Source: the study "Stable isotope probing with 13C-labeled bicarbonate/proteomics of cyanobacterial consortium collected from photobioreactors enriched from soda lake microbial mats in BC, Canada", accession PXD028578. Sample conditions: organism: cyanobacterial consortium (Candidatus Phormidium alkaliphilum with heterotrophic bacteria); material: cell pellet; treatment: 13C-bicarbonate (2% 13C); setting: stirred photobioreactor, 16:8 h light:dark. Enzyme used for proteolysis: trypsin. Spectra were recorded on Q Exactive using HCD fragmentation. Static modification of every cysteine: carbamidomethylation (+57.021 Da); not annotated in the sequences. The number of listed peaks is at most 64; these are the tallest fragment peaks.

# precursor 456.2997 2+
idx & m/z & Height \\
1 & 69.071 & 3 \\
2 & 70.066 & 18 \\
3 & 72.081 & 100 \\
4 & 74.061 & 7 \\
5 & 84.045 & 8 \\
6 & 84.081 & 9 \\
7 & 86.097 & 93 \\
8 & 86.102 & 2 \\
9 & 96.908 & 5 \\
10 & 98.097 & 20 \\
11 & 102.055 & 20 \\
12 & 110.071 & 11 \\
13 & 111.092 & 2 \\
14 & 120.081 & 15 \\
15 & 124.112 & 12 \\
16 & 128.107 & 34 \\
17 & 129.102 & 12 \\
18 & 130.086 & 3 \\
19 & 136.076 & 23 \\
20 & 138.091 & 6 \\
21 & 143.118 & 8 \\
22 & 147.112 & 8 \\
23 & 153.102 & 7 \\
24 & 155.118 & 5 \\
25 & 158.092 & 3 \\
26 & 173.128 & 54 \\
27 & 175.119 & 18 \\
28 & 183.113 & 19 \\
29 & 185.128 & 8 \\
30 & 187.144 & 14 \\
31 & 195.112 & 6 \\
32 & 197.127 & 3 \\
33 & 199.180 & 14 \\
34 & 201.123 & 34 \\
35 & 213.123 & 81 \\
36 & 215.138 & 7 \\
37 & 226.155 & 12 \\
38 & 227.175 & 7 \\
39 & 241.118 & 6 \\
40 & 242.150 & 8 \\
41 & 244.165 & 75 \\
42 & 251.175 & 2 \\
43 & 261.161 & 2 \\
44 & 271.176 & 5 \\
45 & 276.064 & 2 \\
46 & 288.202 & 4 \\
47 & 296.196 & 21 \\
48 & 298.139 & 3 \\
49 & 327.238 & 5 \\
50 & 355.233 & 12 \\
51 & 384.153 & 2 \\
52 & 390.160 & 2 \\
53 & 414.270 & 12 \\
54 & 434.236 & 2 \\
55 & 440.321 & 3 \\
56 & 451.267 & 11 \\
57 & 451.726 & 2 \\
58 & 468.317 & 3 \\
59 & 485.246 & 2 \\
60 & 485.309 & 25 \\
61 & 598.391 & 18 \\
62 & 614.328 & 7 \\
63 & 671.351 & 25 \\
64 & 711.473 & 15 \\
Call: VTLLAGLPK
Confidence in the match: very strong, 99%
Mods: none; Elemental formula: C43H78N10O11; Monoisotopic mass: 910.5852 Da; Precursor mass error: -0.3 ppm; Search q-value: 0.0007; Measured neutral mass: 910.585 Da; Order not shown by the fragments: V1-T2, G6-L7
Fragment annotation:
70.066  imm. P
72.081  imm. V
74.061  imm. T
84.081  imm. K-NH3
86.097  imm. L/I
129.102  y1-H2O
130.086  y1-NH3
147.112  y1
173.128  a2
183.113  b2-H2O
185.128  LA internal
187.144  TL-CO internal
197.127  TL-H2O internal
199.180  LL-CO internal
201.123  b2
215.138  TL internal
226.155  y2-H2O
227.175  LL internal
242.150  LAG internal
244.165  y2
296.196  b3-H2O
355.233  LLAG internal
414.270  y4
485.309  y5
598.391  y6
711.473  y7